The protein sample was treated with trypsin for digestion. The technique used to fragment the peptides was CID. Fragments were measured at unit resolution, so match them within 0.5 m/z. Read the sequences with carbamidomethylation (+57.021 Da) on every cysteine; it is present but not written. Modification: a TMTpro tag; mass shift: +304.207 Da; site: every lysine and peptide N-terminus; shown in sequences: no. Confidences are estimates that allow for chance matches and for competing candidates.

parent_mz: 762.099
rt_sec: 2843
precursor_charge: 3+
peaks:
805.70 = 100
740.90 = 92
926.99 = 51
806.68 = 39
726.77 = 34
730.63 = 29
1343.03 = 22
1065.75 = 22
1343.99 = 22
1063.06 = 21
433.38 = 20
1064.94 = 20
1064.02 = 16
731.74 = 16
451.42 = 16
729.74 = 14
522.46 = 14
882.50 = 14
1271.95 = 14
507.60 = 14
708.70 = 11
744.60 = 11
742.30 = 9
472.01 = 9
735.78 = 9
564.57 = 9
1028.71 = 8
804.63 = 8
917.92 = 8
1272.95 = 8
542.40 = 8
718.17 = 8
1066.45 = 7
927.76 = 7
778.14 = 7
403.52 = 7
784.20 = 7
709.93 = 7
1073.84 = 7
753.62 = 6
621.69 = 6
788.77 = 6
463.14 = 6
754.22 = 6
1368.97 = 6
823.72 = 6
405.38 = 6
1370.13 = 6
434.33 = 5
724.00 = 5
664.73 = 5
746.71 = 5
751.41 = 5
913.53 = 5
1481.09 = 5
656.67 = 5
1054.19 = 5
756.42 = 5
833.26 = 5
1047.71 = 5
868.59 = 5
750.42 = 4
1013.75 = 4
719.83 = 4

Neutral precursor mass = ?
(m/z − 1.00728) × 3 = 2283.275 Da.

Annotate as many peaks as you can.
451.42  y1
522.46  y2
621.69  y3
708.70  y4
805.70  y5
403.52  y5^2+
472.01  y6^2+
1013.75  y7
507.60  y7^2+
729.74  y11^2+
778.14  y12^2+
926.99  y15^2+
433.38  b1
730.63  b4
1271.95  b9
1343.03  b10
823.72  b13-18^2+
405.38  a1
756.42  prec-18^3+
434.33  b1 iso1
731.74  b4 iso1
806.68  y5 iso1
1272.95  b9 iso1
1343.99  b10 iso1

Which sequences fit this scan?
QPSLPLSEDAHPSVAK
Confidence in the match: high, 99%

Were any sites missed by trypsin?
Zero.